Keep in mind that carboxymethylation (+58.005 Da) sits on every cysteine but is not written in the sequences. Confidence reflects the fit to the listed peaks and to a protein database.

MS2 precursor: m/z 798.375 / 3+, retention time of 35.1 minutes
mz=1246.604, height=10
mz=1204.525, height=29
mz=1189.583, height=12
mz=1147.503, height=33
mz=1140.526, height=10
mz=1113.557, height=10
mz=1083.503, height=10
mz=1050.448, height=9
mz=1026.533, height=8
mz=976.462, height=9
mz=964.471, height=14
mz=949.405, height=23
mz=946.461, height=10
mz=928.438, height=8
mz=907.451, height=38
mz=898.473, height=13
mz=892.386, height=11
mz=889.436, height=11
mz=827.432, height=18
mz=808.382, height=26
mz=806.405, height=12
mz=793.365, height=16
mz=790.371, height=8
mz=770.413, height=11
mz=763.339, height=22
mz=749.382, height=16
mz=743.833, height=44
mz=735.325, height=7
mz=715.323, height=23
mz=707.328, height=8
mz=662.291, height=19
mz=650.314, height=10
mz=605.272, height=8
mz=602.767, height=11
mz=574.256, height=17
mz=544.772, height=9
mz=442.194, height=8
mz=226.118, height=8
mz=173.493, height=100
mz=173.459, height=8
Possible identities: {"TGP[+15.9949]P[+15.9949]GPP[+15.9949]GVVGPQGPTGETGPM[+15.9949]GER": 0.45, "TGP[+15.9949]P[+15.9949]GPP[+15.9949]GVVGPQGPTGETGP[+15.9949]MGER": 0.20}
Measured neutral mass: 2392.103 Da
Annotated peaks under the best match:
| m/z | ion |
|---|---|
| 226.118 | PQ internal |
| 442.194 | b5 |
| 574.256 | y11^2+ |
| 602.767 | y12^2+ |
| 605.272 | y5 |
| 662.291 | y6 |
| 715.323 | y14^2+ |
| 735.325 | y15-NH3^2+ |
| 743.833 | y15^2+ |
| 763.339 | y7 |
| 790.371 | b9-H2O |
| 793.365 | y16^2+ |
| 808.382 | b9 |
| 889.436 | b10-H2O |
| 892.386 | y8 |
| 907.451 | b10 |
| 946.461 | b11-H2O |
| 949.405 | y9 |
| 964.471 | b11 |
| 976.462 | y20^2+ |
| 1050.448 | y10 |
| 1083.503 | y11-CH4SO |
| 1140.526 | y12-CH4SO |
| 1147.503 | y11 |
| 1189.583 | b13 |
| 1204.525 | y12 |
| 1246.604 | b14 |

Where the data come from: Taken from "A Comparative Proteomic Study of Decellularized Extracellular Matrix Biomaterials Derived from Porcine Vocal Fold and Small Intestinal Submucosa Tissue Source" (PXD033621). Source organism: Sus scrofa. Sample conditions: material: small intestinal submucosa; treatment: decellularized (commercial). The protein sample was treated with trypsin for digestion. Data acquired on Orbitrap Fusion.